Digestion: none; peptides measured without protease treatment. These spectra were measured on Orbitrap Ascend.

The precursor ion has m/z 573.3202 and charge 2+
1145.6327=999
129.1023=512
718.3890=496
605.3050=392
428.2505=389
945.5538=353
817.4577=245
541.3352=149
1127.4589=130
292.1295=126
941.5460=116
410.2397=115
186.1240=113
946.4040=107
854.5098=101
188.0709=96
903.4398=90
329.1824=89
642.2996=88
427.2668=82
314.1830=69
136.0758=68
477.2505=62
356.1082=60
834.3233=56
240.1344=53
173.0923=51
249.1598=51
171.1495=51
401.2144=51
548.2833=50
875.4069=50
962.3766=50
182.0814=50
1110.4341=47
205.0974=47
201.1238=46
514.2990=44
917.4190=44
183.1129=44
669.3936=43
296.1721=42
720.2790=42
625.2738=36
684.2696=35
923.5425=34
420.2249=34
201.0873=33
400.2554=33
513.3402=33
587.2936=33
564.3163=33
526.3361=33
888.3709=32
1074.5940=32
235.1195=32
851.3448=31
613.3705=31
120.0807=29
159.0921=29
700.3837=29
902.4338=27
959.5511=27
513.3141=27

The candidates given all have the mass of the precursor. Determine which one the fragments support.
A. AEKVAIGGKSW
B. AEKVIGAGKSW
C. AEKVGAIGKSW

Answer: B
Matching b and y ions: 14 for A, 17 for B and 14 for C.

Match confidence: high, 99%
Peak identities:
m/z 205.0974: y1
m/z 292.1295: y2
m/z 420.2249: y3
m/z 477.2505: y4
m/z 548.2833: y5
m/z 605.3050: y6
m/z 718.3890: y7
m/z 817.4577: y8
m/z 945.5538: y9
m/z 1074.5940: y10
m/z 201.0873: b2
m/z 329.1824: b3
m/z 428.2505: b4
m/z 541.3352: b5
m/z 669.3936: b7
m/z 854.5098: b9
m/z 941.5460: b10
m/z 587.2936: y6-18
m/z 700.3837: y7-18
m/z 410.2397: b4-18
m/z 173.0923: a2
m/z 400.2554: a4
m/z 513.3402: a5
m/z 564.3163: p-18^2
m/z 1145.6327: p
m/z 186.1240: int GK
m/z 314.1830: int GAGK
m/z 159.0921: imm(W)